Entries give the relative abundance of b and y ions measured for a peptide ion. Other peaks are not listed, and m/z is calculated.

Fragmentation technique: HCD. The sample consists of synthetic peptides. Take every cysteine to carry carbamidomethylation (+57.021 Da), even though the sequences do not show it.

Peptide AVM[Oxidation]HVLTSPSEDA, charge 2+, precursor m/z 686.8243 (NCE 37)
171.113 188 "b2+", 205.082 511 "y2+"
318.148 193 "b3+", 455.207 677 "b4+"
518.209 461 "y5+", 554.276 1000 "b5+"
667.360 518 "b6+", 768.407 182 "b7+"
855.439 161 "b8+", 1039.524 86 "b10+"

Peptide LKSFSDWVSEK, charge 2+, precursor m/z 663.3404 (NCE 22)
147.113 110 "y1+", 242.186 395 "b2+"
329.218 47 "b3+", 363.187 88 "y3+"
476.287 48 "b4+", 542.751 89 "y9++"
606.798 442 "y10++", 648.335 135 "y5+"
678.346 56 "b6+", 850.394 279 "y7+"
997.463 182 "y8+", 1084.495 1000 "y9+"
1179.568 46 "b10+"

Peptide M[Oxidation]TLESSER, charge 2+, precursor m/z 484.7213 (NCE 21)
175.119 95 "y1+", 249.090 615 "b2+"
304.162 29 "y2+", 360.680 33 "y6++"
362.174 240 "b3+", 391.194 146 "y3+"
478.226 628 "y4+", 491.217 150 "b4+"
607.268 1000 "y5+", 720.352 957 "y6+"
821.400 214 "y7+"

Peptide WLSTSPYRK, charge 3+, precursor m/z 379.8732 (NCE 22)
147.113 60 "y1+", 282.169 385 "y4++"
300.171 88 "b2+", 303.214 21 "y2+"
325.685 193 "y5++", 376.208 170 "y6++"
387.203 11 "b3+", 419.725 1000 "y7++"
466.277 106 "y3+", 476.267 1000 "y8++"
488.250 8 "b4+", 563.330 577 "y4+"
650.362 223 "y5+", 751.410 87 "y6+"
838.442 57 "y7+"

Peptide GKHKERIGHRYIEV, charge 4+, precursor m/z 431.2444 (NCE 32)
118.086 816 "y1+", 186.124 466 "b2+"
323.183 95 "b3+", 368.714 88 "b6++"
400.567 731 "b10+++", 454.922 837 "b11+++"
492.616 725 "b12+++", 512.951 250 "y12+++"
535.630 1000 "b13+++", 600.347 106 "b10++"
738.421 81 "b12++"

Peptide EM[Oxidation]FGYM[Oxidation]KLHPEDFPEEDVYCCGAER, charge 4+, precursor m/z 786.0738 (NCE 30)
175.119 132 "y1+", 277.085 72 "b2+"
296.629 38 "y5++", 304.162 58 "y2+"
375.199 38 "y3+", 376.644 152 "y6++"
432.220 270 "y4+", 458.176 259 "y7++"
507.710 23 "y8++", 553.239 24 "b13+++"
592.251 573 "y5+", 698.307 24 "b11++"
709.961 39 "b17+++", 752.281 967 "y6+"
755.821 93 "b12++", 797.338 46 "b19+++"
829.355 269 "b13++", 877.881 23 "b14++"
915.345 1000 "y7+", 942.403 216 "b15++"
1006.924 79 "b16++", 1014.413 99 "y8+"
1032.453 264 "b8+", 1055.417 185 "y17++"
1064.437 604 "b17++", 1113.972 122 "b18++"
1129.440 59 "y9+", 1169.512 107 "b9+"
1258.483 23 "y10+"

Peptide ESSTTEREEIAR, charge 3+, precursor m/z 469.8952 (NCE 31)
175.119 70 "y1+", 217.082 37 "b2+"
246.156 34 "y2+", 359.240 79 "y3+"
387.217 144 "y6++", 451.738 379 "y7++"
488.283 30 "y4+", 502.262 1000 "y8++"
552.786 465 "y9++", 596.302 646 "y10++"
617.325 37 "y5+", 639.818 237 "y11++"

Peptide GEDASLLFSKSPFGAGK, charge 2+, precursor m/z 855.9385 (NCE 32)
147.113 169 "y1+", 187.071 220 "b2+"
204.134 314 "y2+", 275.171 74 "y3+"
302.098 398 "b3+", 332.193 211 "y4+"
373.135 106 "b4+", 460.167 154 "b5+"
513.274 129 "y10++", 569.816 96 "y11++"
573.251 159 "b6+", 576.314 650 "y6+"
663.346 500 "y7+", 669.874 133 "y13++"
686.336 117 "b7+", 705.393 169 "y14++"
762.906 198 "y15++", 791.441 259 "y8+"
833.404 60 "b8+", 878.473 620 "y9+"
1025.542 1000 "y10+", 1135.563 131 "b11+"
1138.625 721 "y11+", 1251.710 175 "y12+"
1338.742 186 "y13+"

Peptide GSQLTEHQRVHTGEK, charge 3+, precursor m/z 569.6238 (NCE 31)
145.061 113 "b2+", 147.113 79 "y1+"
273.119 148 "b3+", 276.155 14 "y2+"
333.177 41 "y3+", 386.203 28 "b4+"
413.730 19 "y7++", 434.225 79 "y4+"
477.759 65 "y8++", 487.251 12 "b5+"
519.260 16 "b9++", 546.289 190 "y9++"
568.794 8 "b10++", 571.283 38 "y5+"
610.810 173 "y10++", 637.323 13 "b11++"
661.334 1000 "y11++", 670.352 19 "y6+"
687.847 10 "b12++", 716.358 15 "b13++"
717.876 941 "y12++", 753.353 13 "b7+"
780.879 101 "b14++", 781.905 253 "y13++"
826.453 9 "y7+", 881.411 6 "b8+"
954.512 20 "y8+", 1091.570 5 "y9+"

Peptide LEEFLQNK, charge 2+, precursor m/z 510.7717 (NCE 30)
147.113 199 "y1+", 243.134 869 "b2+"
261.156 329 "y2+", 325.187 40 "y5++"
372.177 325 "b3+", 389.214 208 "y3+"
502.298 266 "y4+", 519.245 59 "b4+"
632.329 39 "b5+", 649.367 339 "y5+"
760.388 166 "b6+", 778.409 1000 "y6+"
907.452 438 "y7+"

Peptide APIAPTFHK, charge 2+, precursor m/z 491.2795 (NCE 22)
147.113 65 "y1+", 169.097 316 "b2+"
282.181 301 "b3+", 284.172 21 "y2+"
315.174 55 "y5++", 353.218 419 "b4+"
407.235 131 "y7++", 418.227 10 "b8++"
431.240 8 "y3+", 450.271 7 "b5+"
455.761 1000 "y8++", 532.288 7 "y4+"
629.341 785 "y5+", 698.387 19 "b7+"
700.378 622 "y6+", 813.462 512 "y7+"
835.446 73 "b8+", 910.515 32 "y8+"